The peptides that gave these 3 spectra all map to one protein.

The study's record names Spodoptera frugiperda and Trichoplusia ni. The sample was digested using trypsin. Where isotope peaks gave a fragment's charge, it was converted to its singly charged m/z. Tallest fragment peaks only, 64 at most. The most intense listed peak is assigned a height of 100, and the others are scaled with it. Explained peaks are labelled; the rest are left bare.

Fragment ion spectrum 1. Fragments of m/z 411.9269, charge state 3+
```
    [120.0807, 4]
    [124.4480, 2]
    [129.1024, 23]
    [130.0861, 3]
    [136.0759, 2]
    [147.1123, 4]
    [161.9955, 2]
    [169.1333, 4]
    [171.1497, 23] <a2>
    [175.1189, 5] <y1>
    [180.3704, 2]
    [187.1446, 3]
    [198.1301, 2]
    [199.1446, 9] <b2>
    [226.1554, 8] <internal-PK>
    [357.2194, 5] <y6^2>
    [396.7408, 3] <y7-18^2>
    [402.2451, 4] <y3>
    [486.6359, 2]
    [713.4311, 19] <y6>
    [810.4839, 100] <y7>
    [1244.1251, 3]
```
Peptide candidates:
1) VVPKPPTIVQR, 99%

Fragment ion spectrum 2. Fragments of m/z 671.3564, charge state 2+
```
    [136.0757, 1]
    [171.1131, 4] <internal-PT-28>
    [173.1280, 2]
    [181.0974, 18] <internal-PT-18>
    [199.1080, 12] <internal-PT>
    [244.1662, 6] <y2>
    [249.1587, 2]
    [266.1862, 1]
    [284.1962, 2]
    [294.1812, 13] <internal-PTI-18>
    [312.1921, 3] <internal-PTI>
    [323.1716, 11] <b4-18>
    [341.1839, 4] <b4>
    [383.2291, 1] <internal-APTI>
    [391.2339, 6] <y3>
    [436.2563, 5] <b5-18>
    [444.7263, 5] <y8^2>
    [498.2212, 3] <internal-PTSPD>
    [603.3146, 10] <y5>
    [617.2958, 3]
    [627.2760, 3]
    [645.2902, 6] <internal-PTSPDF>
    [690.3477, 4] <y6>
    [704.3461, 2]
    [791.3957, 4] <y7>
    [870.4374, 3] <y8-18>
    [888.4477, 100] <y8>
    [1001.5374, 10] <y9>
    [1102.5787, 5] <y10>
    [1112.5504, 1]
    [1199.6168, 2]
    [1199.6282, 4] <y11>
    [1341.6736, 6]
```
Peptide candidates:
1) AAPTIPTSPDFPK, 99%

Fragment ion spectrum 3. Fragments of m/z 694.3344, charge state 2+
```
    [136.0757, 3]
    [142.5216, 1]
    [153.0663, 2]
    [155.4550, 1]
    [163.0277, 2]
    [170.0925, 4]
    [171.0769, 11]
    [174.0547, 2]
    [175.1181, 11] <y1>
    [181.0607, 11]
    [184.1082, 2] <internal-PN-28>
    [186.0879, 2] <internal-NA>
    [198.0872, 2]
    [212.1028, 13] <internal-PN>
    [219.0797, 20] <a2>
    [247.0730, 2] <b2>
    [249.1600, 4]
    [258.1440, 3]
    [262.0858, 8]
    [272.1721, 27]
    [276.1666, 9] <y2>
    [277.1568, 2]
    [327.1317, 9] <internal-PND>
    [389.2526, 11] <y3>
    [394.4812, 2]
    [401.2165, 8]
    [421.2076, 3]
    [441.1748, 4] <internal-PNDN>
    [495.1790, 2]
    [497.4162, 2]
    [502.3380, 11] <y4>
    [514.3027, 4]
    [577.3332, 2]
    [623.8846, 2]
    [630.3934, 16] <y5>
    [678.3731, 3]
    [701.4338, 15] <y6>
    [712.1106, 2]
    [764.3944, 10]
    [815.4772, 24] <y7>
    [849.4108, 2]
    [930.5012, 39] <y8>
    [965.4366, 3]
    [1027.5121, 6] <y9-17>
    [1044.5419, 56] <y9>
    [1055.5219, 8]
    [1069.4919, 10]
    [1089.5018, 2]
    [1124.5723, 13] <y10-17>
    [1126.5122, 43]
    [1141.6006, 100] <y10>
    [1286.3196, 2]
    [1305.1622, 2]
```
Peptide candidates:
1) DMPNDNAQLLTR, 99%

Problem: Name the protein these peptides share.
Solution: LOW QUALITY PROTEIN: disintegrin and metalloproteinase domain-containing protein 12 (LOC113494728, A0A7E5VLA2, Trichoplusia ni).